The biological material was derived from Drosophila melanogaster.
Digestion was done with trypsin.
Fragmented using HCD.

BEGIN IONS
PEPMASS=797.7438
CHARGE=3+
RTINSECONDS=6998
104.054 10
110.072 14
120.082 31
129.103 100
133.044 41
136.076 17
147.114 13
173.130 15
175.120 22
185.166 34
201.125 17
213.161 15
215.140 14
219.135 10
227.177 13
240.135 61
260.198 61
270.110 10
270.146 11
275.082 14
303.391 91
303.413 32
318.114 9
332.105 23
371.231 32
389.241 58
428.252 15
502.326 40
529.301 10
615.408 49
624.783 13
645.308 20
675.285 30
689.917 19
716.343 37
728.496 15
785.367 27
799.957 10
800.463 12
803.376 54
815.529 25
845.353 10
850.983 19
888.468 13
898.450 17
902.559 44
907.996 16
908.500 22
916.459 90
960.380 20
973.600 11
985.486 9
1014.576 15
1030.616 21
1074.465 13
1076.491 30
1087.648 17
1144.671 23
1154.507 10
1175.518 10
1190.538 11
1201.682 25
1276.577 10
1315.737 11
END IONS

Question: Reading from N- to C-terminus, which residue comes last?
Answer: Leucine or isoleucine, i.e. L/I.

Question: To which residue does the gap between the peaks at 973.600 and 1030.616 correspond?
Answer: It works out to 57.016, which fits glycine (G) (residue mass 57.021).

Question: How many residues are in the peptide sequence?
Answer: 24 amino acid residues.

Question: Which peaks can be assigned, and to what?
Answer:
260.198  y2
389.241  y3
502.326  y4
615.408  y5
728.496  y6
815.529  y7
902.559  y8
973.600  y9
1030.616  y10
1087.648  y11
1144.671  y12
1201.682  y13
1315.737  y14
428.252  b4
645.308  b6
716.343  b7
803.376  b8
916.459  b9
1076.491  b10
1190.538  b11
371.231  y3-H2O
785.367  b8-H2O
898.450  b9-H2O
888.468  a9
173.130  internal-SI-CO
201.125  internal-SI
227.177  internal-IL
275.082  internal-C[Carbamidomethyl]N
332.105  internal-C[Carbamidomethyl]NG
133.044  immonium C(cam)

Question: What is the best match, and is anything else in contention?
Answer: KGELGC[Carbamidomethyl]ASIC[Carbamidomethyl]NGGGGASSILIEKL 99%